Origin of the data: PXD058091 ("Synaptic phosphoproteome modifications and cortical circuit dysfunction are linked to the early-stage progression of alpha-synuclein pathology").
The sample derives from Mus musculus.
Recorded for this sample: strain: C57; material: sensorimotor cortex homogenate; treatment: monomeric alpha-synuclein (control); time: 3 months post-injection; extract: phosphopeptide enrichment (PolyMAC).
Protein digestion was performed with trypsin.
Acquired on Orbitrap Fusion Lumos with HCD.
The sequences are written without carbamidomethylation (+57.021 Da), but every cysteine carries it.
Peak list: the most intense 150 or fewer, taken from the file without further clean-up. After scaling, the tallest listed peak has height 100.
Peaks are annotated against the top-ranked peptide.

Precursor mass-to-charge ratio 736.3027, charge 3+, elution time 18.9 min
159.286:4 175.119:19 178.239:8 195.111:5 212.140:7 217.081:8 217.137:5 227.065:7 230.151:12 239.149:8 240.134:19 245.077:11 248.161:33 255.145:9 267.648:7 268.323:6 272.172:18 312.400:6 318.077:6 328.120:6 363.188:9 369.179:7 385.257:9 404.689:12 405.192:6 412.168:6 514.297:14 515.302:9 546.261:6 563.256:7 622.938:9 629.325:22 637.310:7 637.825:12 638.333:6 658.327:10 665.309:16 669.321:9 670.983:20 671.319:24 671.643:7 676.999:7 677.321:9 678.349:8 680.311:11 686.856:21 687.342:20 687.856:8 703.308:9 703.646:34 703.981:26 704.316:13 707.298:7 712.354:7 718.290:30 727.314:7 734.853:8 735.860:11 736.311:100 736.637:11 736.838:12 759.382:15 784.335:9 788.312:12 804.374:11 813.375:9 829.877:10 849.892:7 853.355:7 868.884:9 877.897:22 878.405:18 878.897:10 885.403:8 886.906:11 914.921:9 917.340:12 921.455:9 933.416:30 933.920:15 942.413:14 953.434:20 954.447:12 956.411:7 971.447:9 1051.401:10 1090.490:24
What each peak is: 175.119 (y(1)) | 272.172 (y(2)) | 385.257 (y(3)) | 514.297 (y(4)) | 629.325 (y(5)) | 680.311 (b(7)) | 404.689 (b(8)(2+)) | 921.455 (b(9)) | 255.145 (y(2)-17) | 813.375 (y(7)-98) | 1051.401 (y(9)-98) | 239.149 (b(2)-18) | 240.134 (b(2)-17) | 703.646 (parent-98(3+)) | 405.192 (b(8)(2+) 13C) | 515.302 (y(4) 13C) | 703.981 (parent-98(3+) 13C) | 704.316 (parent-98(3+) 13C2)
Top hit: KQGGGDHQIHS[+79.9663]AS[+79.9663]DDEIPR (0.99)
Monoisotopic mass: 2205.8842 Da
Share of listed intensity explained: 23%
Backbone bonds with an ion: 8 of 18
Measured neutral mass: 2205.886 Da
Residues whose order the peaks leave open: K1-H7, H10-D14